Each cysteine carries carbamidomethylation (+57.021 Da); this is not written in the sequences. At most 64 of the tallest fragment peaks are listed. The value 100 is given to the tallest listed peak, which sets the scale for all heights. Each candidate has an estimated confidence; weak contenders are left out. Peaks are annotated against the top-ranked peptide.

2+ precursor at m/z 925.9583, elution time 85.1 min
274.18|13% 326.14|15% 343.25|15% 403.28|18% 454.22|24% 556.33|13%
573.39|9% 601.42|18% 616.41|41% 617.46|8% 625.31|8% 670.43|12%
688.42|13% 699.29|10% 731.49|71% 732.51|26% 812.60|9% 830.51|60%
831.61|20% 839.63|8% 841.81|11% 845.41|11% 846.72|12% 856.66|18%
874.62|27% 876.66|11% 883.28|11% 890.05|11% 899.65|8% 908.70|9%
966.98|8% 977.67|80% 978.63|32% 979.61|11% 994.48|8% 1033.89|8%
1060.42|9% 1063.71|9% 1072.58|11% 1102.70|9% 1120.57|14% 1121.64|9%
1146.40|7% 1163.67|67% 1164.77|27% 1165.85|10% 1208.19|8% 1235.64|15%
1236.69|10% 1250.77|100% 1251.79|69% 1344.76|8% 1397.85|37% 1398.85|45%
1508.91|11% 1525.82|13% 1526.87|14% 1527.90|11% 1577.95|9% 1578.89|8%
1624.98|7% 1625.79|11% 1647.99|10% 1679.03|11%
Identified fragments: y2 (274.18), b3 (326.14), y3 (403.28), b4 (454.22), a5 (573.39), b5 (601.42), y5 (616.41), y5 M+1 (617.46), b6-H2O (670.43), b6 (688.42), y6 (731.49), y6 M+1 (732.51), y7 (830.51), y7 M+1 (831.61), b7 (874.62), y8 (977.67), y8 M+1 (978.63), b9-H2O (1102.70), b9 (1120.57), b9 M+1 (1121.64), y9 (1163.67), y9 M+1 (1164.77), b10 (1235.64), b10 M+1 (1236.69), y10 (1250.77), y10 M+1 (1251.79), y11 (1397.85), y12 (1525.82), y12 M+1 (1526.87), y13 (1624.98)
Best candidate: PEVQFSWFVDNVEVR [0.99]
Error: +1.2 ppm; Intensity explained: 70%; Precursor neutral mass: 1849.902 Da; Termini: one end was not made by the enzyme; Order taken from the database: P1-E2, N11-V12, V14-R15

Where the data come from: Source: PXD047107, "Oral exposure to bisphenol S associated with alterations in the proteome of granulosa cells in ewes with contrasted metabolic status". The sample analysed here came from Ovis aries. The sample: strain: Ile-de-France; material: granulosa cells from preovulatory follicles; fraction: gel band 4. Cleavage enzyme: trypsin. The measurements were made on LTQ Orbitrap Velos. Fragment m/z values are accurate only to about 0.5.